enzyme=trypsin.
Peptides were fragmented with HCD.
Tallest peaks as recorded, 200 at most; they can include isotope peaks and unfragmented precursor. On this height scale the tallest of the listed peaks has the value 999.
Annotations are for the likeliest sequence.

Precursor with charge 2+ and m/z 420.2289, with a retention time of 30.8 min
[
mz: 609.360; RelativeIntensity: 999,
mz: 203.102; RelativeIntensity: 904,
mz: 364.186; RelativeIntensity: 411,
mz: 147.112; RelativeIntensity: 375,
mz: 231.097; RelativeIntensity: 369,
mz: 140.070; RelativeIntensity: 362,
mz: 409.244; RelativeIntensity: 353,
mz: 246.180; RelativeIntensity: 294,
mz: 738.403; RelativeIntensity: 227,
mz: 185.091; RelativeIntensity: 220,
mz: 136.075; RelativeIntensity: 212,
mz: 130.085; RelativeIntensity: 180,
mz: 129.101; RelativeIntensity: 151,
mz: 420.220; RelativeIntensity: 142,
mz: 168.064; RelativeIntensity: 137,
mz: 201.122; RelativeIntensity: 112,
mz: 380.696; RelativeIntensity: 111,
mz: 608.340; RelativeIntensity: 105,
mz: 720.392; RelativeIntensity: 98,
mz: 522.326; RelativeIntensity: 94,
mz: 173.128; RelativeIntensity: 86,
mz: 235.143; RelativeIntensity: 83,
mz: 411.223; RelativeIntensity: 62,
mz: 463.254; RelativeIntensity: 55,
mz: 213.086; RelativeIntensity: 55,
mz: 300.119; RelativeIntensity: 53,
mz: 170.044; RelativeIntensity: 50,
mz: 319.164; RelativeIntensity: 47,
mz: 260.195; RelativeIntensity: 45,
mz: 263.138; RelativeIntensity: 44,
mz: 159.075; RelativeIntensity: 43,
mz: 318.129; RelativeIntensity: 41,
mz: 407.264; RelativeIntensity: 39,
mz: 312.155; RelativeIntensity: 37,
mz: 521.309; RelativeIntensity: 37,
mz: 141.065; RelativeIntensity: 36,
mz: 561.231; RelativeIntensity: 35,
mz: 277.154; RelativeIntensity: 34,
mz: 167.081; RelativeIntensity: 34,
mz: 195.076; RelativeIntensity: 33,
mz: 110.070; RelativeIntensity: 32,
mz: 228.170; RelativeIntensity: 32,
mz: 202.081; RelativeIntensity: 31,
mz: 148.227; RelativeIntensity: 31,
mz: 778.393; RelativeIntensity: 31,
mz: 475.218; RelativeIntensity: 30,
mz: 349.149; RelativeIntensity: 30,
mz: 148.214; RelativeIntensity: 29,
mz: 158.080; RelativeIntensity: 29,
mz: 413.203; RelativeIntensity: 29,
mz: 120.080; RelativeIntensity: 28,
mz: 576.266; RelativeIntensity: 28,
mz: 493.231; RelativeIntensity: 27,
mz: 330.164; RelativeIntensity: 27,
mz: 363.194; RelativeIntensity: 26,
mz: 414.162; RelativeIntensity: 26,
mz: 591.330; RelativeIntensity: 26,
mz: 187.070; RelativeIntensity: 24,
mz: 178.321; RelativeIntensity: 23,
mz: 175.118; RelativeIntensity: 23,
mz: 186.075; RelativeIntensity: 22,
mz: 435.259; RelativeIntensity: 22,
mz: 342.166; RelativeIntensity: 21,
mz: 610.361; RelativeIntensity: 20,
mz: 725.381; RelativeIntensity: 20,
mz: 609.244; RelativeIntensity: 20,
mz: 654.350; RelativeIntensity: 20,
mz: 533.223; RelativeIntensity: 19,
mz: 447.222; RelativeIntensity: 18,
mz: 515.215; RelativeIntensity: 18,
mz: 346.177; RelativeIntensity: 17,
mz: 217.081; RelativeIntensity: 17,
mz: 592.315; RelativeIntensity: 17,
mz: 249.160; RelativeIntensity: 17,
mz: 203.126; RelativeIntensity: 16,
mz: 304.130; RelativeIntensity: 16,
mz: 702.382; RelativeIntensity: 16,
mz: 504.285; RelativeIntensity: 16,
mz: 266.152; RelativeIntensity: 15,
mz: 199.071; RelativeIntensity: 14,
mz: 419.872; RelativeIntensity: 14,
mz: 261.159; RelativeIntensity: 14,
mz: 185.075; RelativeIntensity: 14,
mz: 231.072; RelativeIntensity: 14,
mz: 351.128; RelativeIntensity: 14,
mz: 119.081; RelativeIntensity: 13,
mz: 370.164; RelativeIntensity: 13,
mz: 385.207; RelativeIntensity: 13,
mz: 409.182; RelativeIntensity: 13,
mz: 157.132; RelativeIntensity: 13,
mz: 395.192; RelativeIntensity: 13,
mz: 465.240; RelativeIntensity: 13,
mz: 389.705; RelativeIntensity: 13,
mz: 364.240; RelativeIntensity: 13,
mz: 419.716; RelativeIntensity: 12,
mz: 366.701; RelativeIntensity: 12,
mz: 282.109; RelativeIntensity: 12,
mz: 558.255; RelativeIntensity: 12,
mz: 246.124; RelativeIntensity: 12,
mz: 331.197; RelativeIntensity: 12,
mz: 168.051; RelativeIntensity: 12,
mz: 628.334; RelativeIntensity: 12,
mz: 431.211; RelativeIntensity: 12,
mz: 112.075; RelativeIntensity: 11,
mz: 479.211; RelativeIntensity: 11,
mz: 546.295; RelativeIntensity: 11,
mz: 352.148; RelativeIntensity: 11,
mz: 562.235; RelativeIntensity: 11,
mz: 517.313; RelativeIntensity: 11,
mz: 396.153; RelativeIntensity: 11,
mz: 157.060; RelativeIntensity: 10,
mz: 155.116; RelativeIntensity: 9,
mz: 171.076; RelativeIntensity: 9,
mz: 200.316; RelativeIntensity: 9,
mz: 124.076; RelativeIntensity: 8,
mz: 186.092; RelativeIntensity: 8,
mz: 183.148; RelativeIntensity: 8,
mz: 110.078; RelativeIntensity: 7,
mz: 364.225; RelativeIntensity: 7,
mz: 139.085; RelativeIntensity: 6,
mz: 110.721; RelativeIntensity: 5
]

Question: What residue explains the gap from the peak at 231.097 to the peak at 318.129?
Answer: Delta = 87.032; match: serine (S) (residue mass 87.032).

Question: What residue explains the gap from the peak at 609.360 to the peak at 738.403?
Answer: Measured gap 129.043 versus residue mass 129.043: a match to glutamate (E).

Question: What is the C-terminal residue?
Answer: K = lysine.

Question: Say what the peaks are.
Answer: 147.11: y1 +K, 246.18: y2 +V, 409.24: y3 +Y, 522.33: y4 +I, 609.36: y5 +S, 738.40: y6 +E, 231.10: b2 +TE, 318.13: b3 +S, 431.21: b4 +I, 129.10: y1-H2O, 130.09: y1-NH3, 228.17: y2-H2O, 720.39: y6-H2O, 213.09: b2-H2O, 300.12: b3-H2O, 413.20: b4-H2O, 576.27: b5-H2O, 203.10: a2, 411.22: precursor-H2O++, 173.13: internal SI-CO, 199.07: internal ES-H2O, 201.12: internal SI, 217.08: internal ES, 235.14: internal YV-CO, 249.16: internal IY-CO, 263.14: internal YV, 277.15: internal IY, 312.16: internal ESI-H2O, 330.16: internal ESI, 346.18: internal SIY-H2O, 364.19: internal SIY, 463.25: internal SIYV, 493.23: internal ESIY, 136.08: immonium Y, 610.36: y5 M+1

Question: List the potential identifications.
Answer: TESIYVK (99%)

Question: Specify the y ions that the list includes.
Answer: y1, y2, y3, y4, y5 and y6.

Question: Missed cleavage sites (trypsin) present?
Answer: None were missed.

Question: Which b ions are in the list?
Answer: b2, b3 and b4.